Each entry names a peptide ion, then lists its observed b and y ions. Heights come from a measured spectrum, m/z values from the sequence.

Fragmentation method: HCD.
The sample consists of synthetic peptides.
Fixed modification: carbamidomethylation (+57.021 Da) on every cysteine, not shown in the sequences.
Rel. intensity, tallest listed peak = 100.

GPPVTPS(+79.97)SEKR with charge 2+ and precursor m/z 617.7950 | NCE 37
-----
155.0815=100% "b2"
252.1343=52% "b3"
1080.5085=42% "y9"
783.3397=27% "y6"
175.1190=26% "y1"
303.2139=21% "y2"
452.2504=20% "b5"
351.2027=19% "b4"
884.3873=17% "y7"
432.2565=7% "y3"
-----

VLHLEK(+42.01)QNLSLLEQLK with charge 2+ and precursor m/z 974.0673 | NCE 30
-----
350.2187=100% "b3"
867.9911=87% "y14++"
1484.8319=30% "y12"
463.3027=27% "b4"
592.3453=27% "b5"
517.2980=26% "y4"
762.4509=26% "b6"
630.3821=22% "y5"
830.4982=22% "y7"
1355.7893=21% "y11"
1185.6837=19% "y10"
1597.9159=18% "y13"
260.1969=17% "y2"
388.2554=17% "y3"
1117.6365=17% "b9"
890.5094=15% "b7"
1057.6252=15% "y9"
147.1128=13% "y1"
743.4662=13% "y6"
1204.6685=11% "b10"
593.3455=10% "y10++"
1004.5524=10% "b8"
924.5331=9% "y15++"
943.5823=8% "y8"
559.3218=7% "b9++"
602.8379=7% "b10++"
1430.8365=7% "b12"
1559.8792=7% "b13"
1317.7526=6% "b11"
502.7798=3% "b8++"
715.9219=2% "b12++"
1687.9377=2% "b14"
-----

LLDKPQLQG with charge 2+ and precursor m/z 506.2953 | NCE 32
-----
785.4152=100% "y7"
542.2933=68% "y5"
695.4086=47% "b6"
227.1754=44% "b2"
808.4927=40% "b7"
898.4993=34% "y8"
204.0979=23% "y2"
670.3882=16% "y6"
317.1819=9% "y3"
342.2024=9% "b3"
404.7500=5% "b7++"
470.2973=3% "b4"
348.2080=2% "b6++"
-----

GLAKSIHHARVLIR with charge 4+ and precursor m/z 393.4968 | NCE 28
-----
601.3674=100% "y10++"
467.6248=65% "y12+++"
432.7800=42% "y7++"
501.3094=36% "y8++"
175.1190=32% "y1"
443.9457=24% "y11+++"
171.1128=17% "b2"
364.2505=16% "y6++"
557.8514=15% "y9++"
288.8557=13% "y7+++"
401.2474=9% "y10+++"
334.5420=8% "y8+++"
288.2030=5% "y2"
665.4149=5% "y11++"
242.1499=3% "b3"
354.2136=3% "b7++"
570.3610=3% "b6"
707.4199=3% "b7"
500.3555=2% "y4"
-----

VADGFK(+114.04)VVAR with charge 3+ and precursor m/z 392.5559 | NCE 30
-----
444.2929=100% "y4"
345.2245=74% "y3"
246.1561=38% "y2"
686.4308=35% "y5"
175.1190=31% "y1"
171.1128=24% "b2"
417.2532=18% "y6++"
343.7190=12% "y5++"
445.7640=11% "y7++"
890.5207=9% "y7"
501.2744=7% "b9++"
503.2774=5% "y8++"
833.4992=5% "y6"
286.1397=4% "b3"
465.7558=4% "b8++"
343.1612=2% "b4"
490.2296=2% "b5"
538.7960=2% "y9++"
732.3675=2% "b6"
-----

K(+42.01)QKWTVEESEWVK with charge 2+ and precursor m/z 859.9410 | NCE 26
-----
299.1714=100% "b2"
1292.6157=81% "y10"
1106.5364=66% "y9"
613.3456=38% "b4"
1005.4888=38% "y8"
246.1812=34% "y2"
906.4203=32% "y7"
1420.7107=31% "y11"
432.2605=30% "y3"
648.3351=30% "y5"
147.1128=26% "y1"
710.8590=17% "y11++"
427.2664=16% "b3"
777.3777=14% "y6"
737.3541=13% "b11++"
1287.6216=13% "b10"
714.3933=11% "b5"
813.4617=11% "b6"
-----

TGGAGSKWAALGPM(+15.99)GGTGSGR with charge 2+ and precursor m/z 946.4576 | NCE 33
-----
892.3942=100% "y10"
1333.6317=73% "y14"
745.3628=69% "b8"
1147.5525=65% "y13"
1076.5153=62% "y12"
1005.4782=54% "y11"
816.3999=42% "b9"
835.3727=38% "y9"
1000.5211=35% "b11"
887.4370=31% "b10"
559.2834=29% "b7"
216.0979=27% "b3"
591.2845=27% "y7"
376.1939=19% "y4"
175.1190=17% "y1"
431.1885=17% "b6"
1057.5425=15% "b12"
534.2631=12% "y6"
731.3670=12% "y15++"
344.1565=10% "b5"
1461.7267=10% "y15"
287.1350=8% "b4"
159.0764=6% "b2"
232.1404=6% "y2"
477.2416=6% "y5"
803.3937=6% "y17++"
-----

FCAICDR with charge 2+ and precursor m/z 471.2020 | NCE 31
-----
634.2977=100% "y5"
794.3284=33% "y6"
563.2606=29% "y4"
450.1765=19% "y3"
308.1064=16% "b2"
175.1190=11% "y1"
397.6678=8% "y6++"
379.1435=6% "b3"
290.1459=3% "y2"
-----